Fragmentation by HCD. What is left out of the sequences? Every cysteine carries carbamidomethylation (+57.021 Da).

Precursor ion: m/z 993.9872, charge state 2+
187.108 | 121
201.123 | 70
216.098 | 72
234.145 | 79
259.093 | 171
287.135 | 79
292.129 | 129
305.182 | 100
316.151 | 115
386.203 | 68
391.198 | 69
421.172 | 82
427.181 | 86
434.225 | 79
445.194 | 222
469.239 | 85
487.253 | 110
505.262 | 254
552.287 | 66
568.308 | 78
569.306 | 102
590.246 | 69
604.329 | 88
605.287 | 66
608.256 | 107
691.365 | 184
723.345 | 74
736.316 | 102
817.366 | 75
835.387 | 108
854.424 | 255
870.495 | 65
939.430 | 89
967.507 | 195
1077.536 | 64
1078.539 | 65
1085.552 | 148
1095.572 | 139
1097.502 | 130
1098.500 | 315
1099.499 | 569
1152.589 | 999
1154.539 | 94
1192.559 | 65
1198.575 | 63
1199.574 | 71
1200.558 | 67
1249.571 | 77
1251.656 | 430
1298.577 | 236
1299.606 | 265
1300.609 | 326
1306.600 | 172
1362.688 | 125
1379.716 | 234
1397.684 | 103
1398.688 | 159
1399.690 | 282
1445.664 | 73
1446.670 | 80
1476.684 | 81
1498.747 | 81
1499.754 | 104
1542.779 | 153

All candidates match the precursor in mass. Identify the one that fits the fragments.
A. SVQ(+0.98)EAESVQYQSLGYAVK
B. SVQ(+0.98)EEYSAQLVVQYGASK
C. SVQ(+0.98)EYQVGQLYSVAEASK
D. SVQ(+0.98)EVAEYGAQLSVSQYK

SVQ(+0.98)EYQVGQLYSVAEASK, labeled C. b and y ions that find a matching peak: 4 for A, 6 for B, 19 for C and 4 for D.

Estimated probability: 0.99
Annotated peaks: 187.108 b2, 234.145 y2, 259.093 int(Q(+0.98)E), 292.129 int(YQ), 305.182 y3, 316.151 b3, 391.198 int(YQV), 421.172 int(EYQ), 427.181 b4-18, 434.225 y4, 445.194 b4, 487.253 y5-18, 505.262 y5, 590.246 b5-18, 604.329 y6, 608.256 b5, 691.365 y7, 736.316 b6, 817.366 b7-18, 835.387 b7, 854.424 y8, 967.507 y9, 1078.539 y10-17, 1095.572 y10, 1152.589 y11, 1251.656 y12, 1362.688 y13-17, 1379.716 y13, 1542.779 y14